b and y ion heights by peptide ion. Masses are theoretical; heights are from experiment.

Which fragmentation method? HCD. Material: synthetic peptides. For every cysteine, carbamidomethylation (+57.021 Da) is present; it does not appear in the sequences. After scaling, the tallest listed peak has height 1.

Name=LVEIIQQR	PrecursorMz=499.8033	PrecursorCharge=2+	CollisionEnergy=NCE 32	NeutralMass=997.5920
mass/charge,Height,label
175.1190,0.81,y1
213.1598,0.25,b2
303.1775,0.04,y2
342.2024,0.14,b3
431.2361,0.17,y3
544.3202,0.24,y4
657.4042,0.33,y5
786.4468,1.00,y6
824.4876,0.19,b7
885.5153,0.11,y7

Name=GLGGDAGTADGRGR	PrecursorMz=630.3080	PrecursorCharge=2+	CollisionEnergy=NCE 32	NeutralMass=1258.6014
mass/charge,Height,label
171.1128,0.06,b2
175.1190,0.03,y1
228.1343,0.02,b3
232.1404,0.04,y2
285.1557,0.01,b4
366.6910,0.02,y7++
395.2017,0.04,y8++
400.1827,0.03,b5
430.7203,1.00,y9++
445.2630,0.40,y4
471.2198,0.03,b6
488.2338,0.03,y10++
516.7445,0.04,y11++
528.2413,0.02,b7
545.2552,0.18,y12++
560.2899,0.02,y5
601.7972,0.04,y13++
629.2889,0.02,b8
789.3962,0.03,y8
815.3530,0.10,b10
860.4333,0.01,y9
1028.4756,0.03,b12
1085.4971,0.01,b13
1089.5032,0.01,y12

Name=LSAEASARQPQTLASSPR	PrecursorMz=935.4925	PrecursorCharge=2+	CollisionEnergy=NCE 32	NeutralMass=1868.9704
mass/charge,Height,label
175.1190,0.12,y1
201.1234,0.07,b2
272.1717,0.21,y2
359.2037,0.08,y3
401.2031,0.07,b4
446.2358,0.13,y4
517.2729,0.13,y5
620.8177,0.09,b12++
630.3569,0.10,y6
656.3600,0.07,y12++
677.3597,0.07,b13++
699.8760,0.10,y13++
712.8782,0.05,b14++
731.4046,0.07,y7
735.3946,1.00,y14++
786.4105,0.31,b8
799.9159,0.05,y15++
835.4344,0.10,y16++
878.9504,0.05,y17++
914.4690,0.42,b9
956.5160,0.90,y9
1084.5746,0.41,y10
1139.5803,0.06,b11
1353.7122,0.11,b13
1424.7493,0.14,b14
1511.7812,0.11,b15
1598.8132,0.20,b16

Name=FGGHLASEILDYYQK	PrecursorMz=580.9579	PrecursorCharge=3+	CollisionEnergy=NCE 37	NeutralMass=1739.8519
mass/charge,Height,label
147.1128,0.17,y1
205.0972,0.02,b2
256.6344,0.03,b5++
275.1714,0.37,y2
301.1526,0.02,y4++
335.6690,0.04,b7++
399.1775,0.42,b4
400.1903,0.10,b8++
438.2347,0.49,y3
512.2616,0.57,b5
583.2987,0.60,b6
601.2980,0.57,y4
652.3195,0.32,b12++
670.3307,0.28,b7
716.3250,0.92,y5
799.3734,1.00,b8
829.4091,0.60,y6
912.4574,0.34,b9
942.4931,0.09,y7
1140.5684,0.02,b11
1158.5677,0.02,y9

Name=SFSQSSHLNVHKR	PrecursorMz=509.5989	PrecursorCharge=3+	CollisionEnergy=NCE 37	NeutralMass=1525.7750
mass/charge,Height,label
175.1190,0.45,y1
220.6400,0.03,y3++
235.1077,0.35,b2
303.2139,0.23,y2
383.7378,0.06,y6++
440.2728,0.42,y3
452.2672,0.42,y7++
495.7832,0.23,y8++
539.2993,0.39,y9++
603.3286,0.10,y10++
646.8445,1.00,y11++
653.3842,0.81,y5
766.4683,0.71,y6
903.5272,0.32,y7
990.5591,0.23,y8
1077.5912,0.39,y9

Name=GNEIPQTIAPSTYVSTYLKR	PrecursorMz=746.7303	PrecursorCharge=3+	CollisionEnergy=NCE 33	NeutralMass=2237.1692
mass/charge,Height,label
172.0717,0.48,b2
175.1190,0.15,y1
301.1143,1.00,b3
303.2139,0.02,y2
433.7584,0.02,y7++
579.3613,0.05,y4
609.3299,0.09,y10++
657.8563,0.10,y11++
680.4090,0.05,y5
693.3748,0.09,y12++
767.4410,0.18,y6
800.4407,0.05,y14++
866.5094,0.11,y7
912.9963,0.13,y16++
1021.5313,0.11,b10
1029.5728,0.06,y8
1130.6205,0.02,y9
1217.6525,0.03,y10
1314.7052,0.51,y11
1385.7423,0.16,y12
1498.8264,0.03,y13
1599.8740,0.07,y14

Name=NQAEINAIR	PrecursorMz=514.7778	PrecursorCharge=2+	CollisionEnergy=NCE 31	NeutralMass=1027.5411
mass/charge,Height,label
175.1190,0.09,y1
243.1088,0.37,b2
288.2030,0.04,y2
314.1459,0.11,b3
359.2401,0.07,y3
443.1885,0.03,b4
473.2831,0.25,y4
586.3671,0.29,y5
715.4097,0.48,y6
786.4468,1.00,y7

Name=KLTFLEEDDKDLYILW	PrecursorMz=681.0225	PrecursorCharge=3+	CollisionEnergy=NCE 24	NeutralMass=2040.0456
mass/charge,Height,label
205.0972,0.83,y1
242.1863,0.01,b2
318.1812,0.43,y2
343.2340,0.03,b3
490.3024,0.03,b4
603.3865,0.07,b5
667.8273,0.02,b11++
724.3694,0.12,b12++
732.4291,0.05,b6
805.9011,0.38,b13++
861.4716,0.05,b7
862.4431,1.00,b14++
918.9851,0.85,b15++
976.4986,0.03,b8
1091.5255,0.02,b9
1219.6205,0.01,b10